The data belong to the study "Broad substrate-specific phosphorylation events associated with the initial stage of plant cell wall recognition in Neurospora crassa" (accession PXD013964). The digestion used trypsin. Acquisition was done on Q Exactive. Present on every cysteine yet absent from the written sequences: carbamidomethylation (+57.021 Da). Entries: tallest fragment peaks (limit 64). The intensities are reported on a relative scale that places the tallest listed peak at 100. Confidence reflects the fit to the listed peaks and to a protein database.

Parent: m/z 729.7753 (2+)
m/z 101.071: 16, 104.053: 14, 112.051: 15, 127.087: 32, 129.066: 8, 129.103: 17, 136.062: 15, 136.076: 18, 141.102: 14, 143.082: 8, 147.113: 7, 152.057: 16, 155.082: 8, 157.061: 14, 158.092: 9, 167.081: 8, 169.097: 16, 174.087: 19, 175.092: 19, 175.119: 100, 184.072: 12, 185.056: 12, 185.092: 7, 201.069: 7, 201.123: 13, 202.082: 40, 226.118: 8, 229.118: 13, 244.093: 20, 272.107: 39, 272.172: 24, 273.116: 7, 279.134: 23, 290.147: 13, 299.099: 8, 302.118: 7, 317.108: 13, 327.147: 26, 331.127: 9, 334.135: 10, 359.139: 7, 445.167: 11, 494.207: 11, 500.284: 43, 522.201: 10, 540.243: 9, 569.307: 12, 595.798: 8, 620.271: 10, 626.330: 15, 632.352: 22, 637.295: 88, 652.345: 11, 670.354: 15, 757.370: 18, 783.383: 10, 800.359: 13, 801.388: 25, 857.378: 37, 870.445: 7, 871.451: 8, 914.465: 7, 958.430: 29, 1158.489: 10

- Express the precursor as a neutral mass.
  Computed: 1457.536 Da. Method: (m/z − 1.00728) × 2.

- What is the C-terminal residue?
  Arginine (R)

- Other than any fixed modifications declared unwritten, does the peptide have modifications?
  Yes, the peptide is modified: phosphorylation on S3.

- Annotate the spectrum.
  104.053: imm(M), 136.076: imm(Y), 158.092: y1-NH3, 175.092: a2, 175.119: y1, 272.107: b3-H3PO4, 273.116: y2-NH3, 290.147: y2, 540.243: y4, 620.271: y5-NH3, 637.295: y5, 800.359: y6, 857.378: y7, 958.430: y8, 1158.489: y10-H3PO4

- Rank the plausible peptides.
  AMS(ph)MTGYPSYDR, probability 99%

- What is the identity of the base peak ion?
  The identity of the m/z 175.119 peak is y1: the last residue (R), charge 1+.

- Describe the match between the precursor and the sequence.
  The theoretical m/z is 729.7751, which gives an error of +0.3 ppm.

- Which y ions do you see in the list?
  y1, y2, y4, y5, y6, y7 and y8.

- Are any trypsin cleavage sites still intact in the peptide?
  Missed cleavages: none.